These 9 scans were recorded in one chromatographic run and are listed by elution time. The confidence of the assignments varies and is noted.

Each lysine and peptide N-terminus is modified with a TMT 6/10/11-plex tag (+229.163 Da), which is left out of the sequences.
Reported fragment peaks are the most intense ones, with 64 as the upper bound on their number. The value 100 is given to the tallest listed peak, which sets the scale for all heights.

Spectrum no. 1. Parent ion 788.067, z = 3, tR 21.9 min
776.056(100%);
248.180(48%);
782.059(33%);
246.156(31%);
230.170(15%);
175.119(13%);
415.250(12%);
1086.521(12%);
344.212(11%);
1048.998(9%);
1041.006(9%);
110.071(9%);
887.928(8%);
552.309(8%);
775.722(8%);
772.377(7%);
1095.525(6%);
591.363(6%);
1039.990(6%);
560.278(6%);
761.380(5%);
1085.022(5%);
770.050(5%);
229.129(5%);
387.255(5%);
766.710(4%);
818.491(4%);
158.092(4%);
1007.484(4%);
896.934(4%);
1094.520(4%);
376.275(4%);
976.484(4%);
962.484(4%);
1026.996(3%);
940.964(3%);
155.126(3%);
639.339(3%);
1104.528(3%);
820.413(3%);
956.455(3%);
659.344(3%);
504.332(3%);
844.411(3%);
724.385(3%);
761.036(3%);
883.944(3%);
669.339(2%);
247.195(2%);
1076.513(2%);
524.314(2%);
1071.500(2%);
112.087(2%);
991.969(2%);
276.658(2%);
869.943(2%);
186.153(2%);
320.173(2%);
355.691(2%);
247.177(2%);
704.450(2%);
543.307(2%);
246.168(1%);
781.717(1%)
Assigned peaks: 376.275 y1, 504.332 y2, 591.363 y3, 704.450 y4, 818.491 y5, 415.250 b3, 543.307 b4, 820.413 b6, 344.212 y4-NH3++, 844.411 y12-H2O++, 639.339 b5-H2O, 387.255 a3, 782.059 parent-H2O+++, 110.071 immonium H, 230.170 whole tag
Top hit: GAGQNYMPNNMHNISQK
Confidence: 75%
Competing matches: something else (confidence 25%)
Observed mass: 2361.179 Da

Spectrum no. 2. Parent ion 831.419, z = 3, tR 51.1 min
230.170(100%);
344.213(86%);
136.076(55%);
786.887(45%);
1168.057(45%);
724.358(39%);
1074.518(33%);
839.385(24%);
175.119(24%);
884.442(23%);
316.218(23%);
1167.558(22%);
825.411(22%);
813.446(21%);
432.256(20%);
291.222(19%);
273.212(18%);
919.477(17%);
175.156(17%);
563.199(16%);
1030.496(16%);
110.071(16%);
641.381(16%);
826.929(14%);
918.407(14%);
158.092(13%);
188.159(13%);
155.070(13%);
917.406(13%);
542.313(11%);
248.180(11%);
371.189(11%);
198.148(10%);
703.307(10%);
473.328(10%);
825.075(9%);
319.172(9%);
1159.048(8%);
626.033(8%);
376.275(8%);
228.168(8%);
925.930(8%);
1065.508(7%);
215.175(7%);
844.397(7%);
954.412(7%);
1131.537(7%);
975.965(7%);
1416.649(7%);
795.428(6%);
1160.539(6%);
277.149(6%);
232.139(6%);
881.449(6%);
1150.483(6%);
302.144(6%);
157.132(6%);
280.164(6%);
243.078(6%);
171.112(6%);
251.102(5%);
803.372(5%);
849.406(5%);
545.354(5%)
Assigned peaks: 175.119 y1, 232.139 y2, 319.172 y3, 432.256 y4, 724.358 y6, 839.385 y7, 954.412 y8, 786.887 y12++, 844.397 y13++, 925.930 y14++, 1074.518 y17++, 344.213 b1, 542.313 b3, 641.381 b4, 919.477 b6, 826.929 b11++, 884.442 b12++, 1030.496 b14++, 158.092 y1-NH3, 302.144 y3-NH3, 1065.508 y17-H2O++, 316.218 a1, 825.075 parent-H2O+++, 825.411 parent-NH3+++, 136.076 immonium Y, 230.170 whole tag
Top hit: NPTVYDSSSKDDYEISGR at M+1
Confidence: 99%
Competing matches: none
Organism: Plasmodium falciparum
Observed mass: 2491.235 Da (M+1 peak)

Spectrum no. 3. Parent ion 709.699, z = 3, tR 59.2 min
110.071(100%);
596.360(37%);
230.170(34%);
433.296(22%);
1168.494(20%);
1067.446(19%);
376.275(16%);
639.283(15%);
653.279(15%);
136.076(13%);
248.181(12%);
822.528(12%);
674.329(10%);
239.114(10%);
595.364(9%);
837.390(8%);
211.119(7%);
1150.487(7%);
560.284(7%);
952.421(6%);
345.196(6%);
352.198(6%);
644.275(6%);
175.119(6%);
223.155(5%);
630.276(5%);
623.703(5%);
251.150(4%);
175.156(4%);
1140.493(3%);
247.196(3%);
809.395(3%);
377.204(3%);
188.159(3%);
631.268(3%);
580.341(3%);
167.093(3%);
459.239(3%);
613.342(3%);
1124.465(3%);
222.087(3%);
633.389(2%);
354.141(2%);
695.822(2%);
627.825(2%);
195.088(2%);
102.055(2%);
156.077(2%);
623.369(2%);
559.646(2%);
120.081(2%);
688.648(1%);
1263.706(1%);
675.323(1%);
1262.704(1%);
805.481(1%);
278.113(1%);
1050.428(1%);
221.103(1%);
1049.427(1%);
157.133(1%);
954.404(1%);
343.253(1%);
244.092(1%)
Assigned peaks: 376.275 y1, 433.296 y2, 596.360 y3, 822.528 y5, 345.196 b1, 459.239 b2, 560.284 b3, 674.329 b4, 837.390 b5, 952.421 b6, 1067.446 b7, 1168.494 b8, 653.279 b9++, 1049.427 b7-H2O, 1050.428 b7-NH3, 1150.487 b8-H2O, 644.275 b9-H2O++, 809.395 a5, 1140.493 a8, 211.119 TH-CO internal, 221.103 TH-H2O internal, 223.155 HI-CO internal, 239.114 TH internal, 251.150 HI internal, 278.113 NY internal, 352.198 THI internal, 354.141 DTH internal, 110.071 immonium H, 136.076 immonium Y, 230.170 whole tag
Top hit: DNTNYN[Deamidated]DTHIIYGK
Confidence: 99%
Competing matches: none
Organism: Plasmodium falciparum
Observed mass: 2126.075 Da

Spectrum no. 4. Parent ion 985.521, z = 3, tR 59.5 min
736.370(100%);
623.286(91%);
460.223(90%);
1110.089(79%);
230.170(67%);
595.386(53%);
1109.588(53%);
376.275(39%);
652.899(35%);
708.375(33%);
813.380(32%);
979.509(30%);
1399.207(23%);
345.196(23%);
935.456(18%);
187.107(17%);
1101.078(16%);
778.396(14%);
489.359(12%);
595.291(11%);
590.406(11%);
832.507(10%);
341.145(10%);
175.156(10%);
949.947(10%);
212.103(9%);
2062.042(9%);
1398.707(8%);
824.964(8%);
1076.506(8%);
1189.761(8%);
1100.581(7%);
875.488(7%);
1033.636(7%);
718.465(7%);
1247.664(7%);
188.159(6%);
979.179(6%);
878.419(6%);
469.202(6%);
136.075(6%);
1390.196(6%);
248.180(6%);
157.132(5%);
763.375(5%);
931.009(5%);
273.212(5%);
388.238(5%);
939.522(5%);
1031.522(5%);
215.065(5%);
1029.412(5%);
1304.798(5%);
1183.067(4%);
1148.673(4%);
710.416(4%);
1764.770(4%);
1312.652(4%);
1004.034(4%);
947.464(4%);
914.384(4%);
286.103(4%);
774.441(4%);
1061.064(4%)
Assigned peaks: 376.275 y1, 489.359 y2, 590.406 y3, 718.465 y4, 832.507 y5, 1189.761 y6, 595.386 y6++, 1304.798 y7, 652.899 y7++, 710.416 y8++, 774.441 y9++, 824.964 y10++, 875.488 y11++, 939.522 y12++, 1004.034 y13++, 1061.064 y14++, 1109.588 y15++, 1247.664 y17++, 345.196 b1, 460.223 b2, 623.286 b3, 736.370 b4, 947.464 b6, 1076.506 b7, 1764.770 b13, 931.009 y12-NH3++, 1100.581 y15-H2O++, 1101.078 y15-NH3++, 595.291 a3, 708.375 a4, 979.179 parent-H2O+++, 979.509 parent-NH3+++, 212.103 PN internal, 341.145 PNE internal, 469.202 PNEQ internal, 136.075 immonium Y, 230.170 whole tag, 1110.089 y15++ isotope
Top hit: DDYIPNEQTTQDDKNQTLK at M+1
Confidence: 99%
Competing matches: none
Organism: Plasmodium falciparum
Observed mass: 2953.541 Da (M+1 peak)

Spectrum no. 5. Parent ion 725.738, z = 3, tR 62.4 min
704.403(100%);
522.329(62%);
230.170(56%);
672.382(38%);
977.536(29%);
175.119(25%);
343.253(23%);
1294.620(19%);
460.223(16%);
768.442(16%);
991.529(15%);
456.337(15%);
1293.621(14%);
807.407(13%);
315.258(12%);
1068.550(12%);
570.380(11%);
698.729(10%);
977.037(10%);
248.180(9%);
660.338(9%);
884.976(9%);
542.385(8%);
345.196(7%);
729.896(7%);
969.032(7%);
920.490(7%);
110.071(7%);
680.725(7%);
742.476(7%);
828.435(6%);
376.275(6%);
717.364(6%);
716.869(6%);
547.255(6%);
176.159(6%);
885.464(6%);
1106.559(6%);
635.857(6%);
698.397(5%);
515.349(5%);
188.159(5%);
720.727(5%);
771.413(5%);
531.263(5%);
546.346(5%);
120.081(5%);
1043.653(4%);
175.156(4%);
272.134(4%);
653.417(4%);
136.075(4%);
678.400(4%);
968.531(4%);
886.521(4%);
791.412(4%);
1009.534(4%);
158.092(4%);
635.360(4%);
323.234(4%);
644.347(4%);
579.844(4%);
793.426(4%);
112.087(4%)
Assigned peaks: 175.119 y1, 323.234 y3++, 1043.653 y7, 522.329 y7++, 579.844 y8++, 672.382 y10++, 729.896 y11++, 343.253 b1, 456.337 b2, 570.380 b3, 158.092 y1-NH3, 515.349 y2-NH3, 742.476 y4-NH3, 635.360 y9-NH3++, 653.417 b4-CH4SO, 768.442 b5-CH4SO, 1068.550 b8-CH4SO, 315.258 a1, 542.385 a3, 704.403 parent-CH4SO+++, 112.087 immonium R-NH3, 230.170 whole tag, 635.857 y9-NH3++ isotope
Top hit: LLNM[Oxidation]N[Deamidated]GQDGNINIKR
Confidence: 95%
Competing matches: none
Organism: Plasmodium falciparum
Observed mass: 2174.192 Da

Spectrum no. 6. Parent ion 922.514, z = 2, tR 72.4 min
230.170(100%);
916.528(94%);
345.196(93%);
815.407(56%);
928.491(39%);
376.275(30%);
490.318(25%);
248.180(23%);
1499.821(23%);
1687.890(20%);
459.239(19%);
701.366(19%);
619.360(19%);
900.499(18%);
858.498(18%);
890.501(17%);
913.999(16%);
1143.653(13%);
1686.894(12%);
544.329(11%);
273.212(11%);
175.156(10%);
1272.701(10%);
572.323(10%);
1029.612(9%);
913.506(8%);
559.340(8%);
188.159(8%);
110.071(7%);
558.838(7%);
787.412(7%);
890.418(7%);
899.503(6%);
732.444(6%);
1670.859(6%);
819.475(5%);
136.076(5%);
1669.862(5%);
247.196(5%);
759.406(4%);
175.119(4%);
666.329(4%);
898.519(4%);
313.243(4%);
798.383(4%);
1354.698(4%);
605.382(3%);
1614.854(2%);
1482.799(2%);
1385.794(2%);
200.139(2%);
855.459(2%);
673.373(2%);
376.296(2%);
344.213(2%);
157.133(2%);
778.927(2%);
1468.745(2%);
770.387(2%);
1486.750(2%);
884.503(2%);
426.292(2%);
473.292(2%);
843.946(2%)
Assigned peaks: 376.275 y1, 490.318 y2, 619.360 y3, 732.444 y4, 819.475 y5, 916.528 y6, 1029.612 y7, 1143.653 y8, 1272.701 y9, 1499.821 y11, 345.196 b1, 459.239 b2, 572.323 b3, 701.366 b4, 815.407 b5, 928.491 b6, 1354.698 b10, 1468.745 b11, 473.292 y2-NH3, 898.519 y6-H2O, 899.503 y6-NH3, 1482.799 y11-NH3, 798.383 b5-NH3, 544.329 a3, 673.373 a4, 787.412 a5, 900.499 a6, 913.506 parent-H2O++, 913.999 parent-NH3++, 230.170 whole tag
Top hit: N[Deamidated]NIENIPSIENK
Confidence: 98%
Competing matches: none
Observed mass: 1843.013 Da

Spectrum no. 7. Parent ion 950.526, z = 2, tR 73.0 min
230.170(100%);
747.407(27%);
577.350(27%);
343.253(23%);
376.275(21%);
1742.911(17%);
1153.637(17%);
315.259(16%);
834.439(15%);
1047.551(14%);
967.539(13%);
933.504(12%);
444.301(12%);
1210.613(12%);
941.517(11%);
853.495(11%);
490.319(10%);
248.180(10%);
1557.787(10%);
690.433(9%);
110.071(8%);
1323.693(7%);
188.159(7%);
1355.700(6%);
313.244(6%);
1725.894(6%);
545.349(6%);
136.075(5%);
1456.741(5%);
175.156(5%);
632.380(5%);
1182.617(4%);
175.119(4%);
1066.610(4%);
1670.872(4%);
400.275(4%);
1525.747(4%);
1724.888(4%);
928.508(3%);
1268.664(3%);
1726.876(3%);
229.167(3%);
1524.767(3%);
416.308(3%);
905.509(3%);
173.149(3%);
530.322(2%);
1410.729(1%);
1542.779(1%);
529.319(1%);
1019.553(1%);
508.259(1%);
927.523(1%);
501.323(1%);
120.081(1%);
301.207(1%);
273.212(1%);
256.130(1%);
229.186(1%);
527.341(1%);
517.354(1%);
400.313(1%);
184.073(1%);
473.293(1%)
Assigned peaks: 376.275 y1, 490.319 y2, 577.350 y3, 690.433 y4, 853.495 y5, 967.539 y6, 1066.610 y7, 1153.637 y8, 1268.664 y9, 1355.700 y10, 1456.741 y11, 1557.787 y12, 343.253 b1, 444.301 b2, 545.349 b3, 632.380 b4, 747.407 b5, 834.439 b6, 933.504 b7, 1047.551 b8, 1210.613 b9, 1323.693 b10, 1410.729 b11, 1524.767 b12, 473.293 y2-NH3, 527.341 b3-H2O, 315.259 a1, 416.308 a2, 517.354 a3, 905.509 a7, 1019.553 a8, 1182.617 a9, 941.517 parent-H2O++, 136.075 immonium Y, 230.170 whole tag
Top hit: LTTSDSVNYLSNK
Confidence: 99%
Competing matches: none
Organism: Plasmodium falciparum
Observed mass: 1899.037 Da
Cleavage: one end was not made by the enzyme

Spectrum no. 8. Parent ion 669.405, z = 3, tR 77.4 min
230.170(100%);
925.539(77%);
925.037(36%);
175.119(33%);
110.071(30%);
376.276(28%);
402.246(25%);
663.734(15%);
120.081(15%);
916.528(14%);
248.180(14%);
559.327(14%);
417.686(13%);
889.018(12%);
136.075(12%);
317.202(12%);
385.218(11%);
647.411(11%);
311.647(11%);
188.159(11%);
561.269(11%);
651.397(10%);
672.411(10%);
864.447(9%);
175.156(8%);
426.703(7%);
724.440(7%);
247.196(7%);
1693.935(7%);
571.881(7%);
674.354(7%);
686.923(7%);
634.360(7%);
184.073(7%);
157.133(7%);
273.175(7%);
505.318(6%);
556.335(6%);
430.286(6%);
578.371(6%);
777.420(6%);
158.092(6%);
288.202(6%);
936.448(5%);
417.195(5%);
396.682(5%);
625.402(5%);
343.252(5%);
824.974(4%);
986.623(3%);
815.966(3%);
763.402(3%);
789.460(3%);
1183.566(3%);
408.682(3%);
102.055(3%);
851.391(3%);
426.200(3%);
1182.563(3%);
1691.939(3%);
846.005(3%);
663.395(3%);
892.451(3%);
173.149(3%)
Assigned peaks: 376.276 y1, 505.318 y2, 634.360 y3, 763.402 y4, 864.447 y5, 724.440 y8++, 317.202 b1, 430.286 b2, 559.327 b3, 672.411 b4, 571.881 b6++, 686.923 b8++, 815.966 b10++, 663.395 parent-H2O+++, 102.055 immonium E, 230.170 whole tag
Top hit: SLELLKTEQ[Deamidated]EK
Confidence: 99%
Competing matches: none
Organism: Plasmodium falciparum
Observed mass: 2005.193 Da

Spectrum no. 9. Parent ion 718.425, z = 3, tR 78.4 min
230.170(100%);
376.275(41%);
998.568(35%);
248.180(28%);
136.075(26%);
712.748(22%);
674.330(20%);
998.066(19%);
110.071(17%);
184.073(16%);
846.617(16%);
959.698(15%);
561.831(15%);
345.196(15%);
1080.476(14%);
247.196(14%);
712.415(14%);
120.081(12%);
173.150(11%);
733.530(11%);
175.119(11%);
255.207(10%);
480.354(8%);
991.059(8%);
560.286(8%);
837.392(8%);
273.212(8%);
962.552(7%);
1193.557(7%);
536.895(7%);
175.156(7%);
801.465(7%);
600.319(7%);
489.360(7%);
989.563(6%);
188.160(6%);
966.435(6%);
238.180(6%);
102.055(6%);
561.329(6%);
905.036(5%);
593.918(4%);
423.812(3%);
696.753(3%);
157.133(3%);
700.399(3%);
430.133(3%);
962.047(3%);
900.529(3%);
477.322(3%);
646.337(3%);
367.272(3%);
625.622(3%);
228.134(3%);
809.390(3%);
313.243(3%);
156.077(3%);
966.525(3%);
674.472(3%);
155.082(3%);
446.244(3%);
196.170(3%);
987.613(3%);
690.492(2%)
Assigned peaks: 376.275 y1, 733.530 y2, 367.272 y2++, 846.617 y3, 423.812 y3++, 959.698 y4, 480.354 y4++, 536.895 y5++, 593.918 y6++, 345.196 b1, 446.244 b2, 560.286 b3, 674.330 b4, 837.392 b5, 966.435 b6, 1080.476 b7, 1193.557 b8, 646.337 a4, 712.415 parent-NH3+++, 102.055 immonium E, 136.075 immonium Y, 230.170 whole tag, 712.748 parent-NH3+++ isotope
Top hit: DTNNYENIILKK at M+1
Confidence: 99%
Competing matches: none
Organism: Plasmodium falciparum
Observed mass: 2152.253 Da (M+1 peak)

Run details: Taxon: Plasmodium falciparum. Recorded for this sample: material: schizont-infected erythrocytes; genotype: PfAIP-2xFKBP-GFP with mCherry-FRB-BirA* ligase; extract: streptavidin enrichment of biotinylated proteins; method: TMT labelling, nanoLC-MS/MS Q Exactive Plus, positive DDA; mixed samples: rapalog-treated and untreated. Enzyme used for proteolysis: trypsin.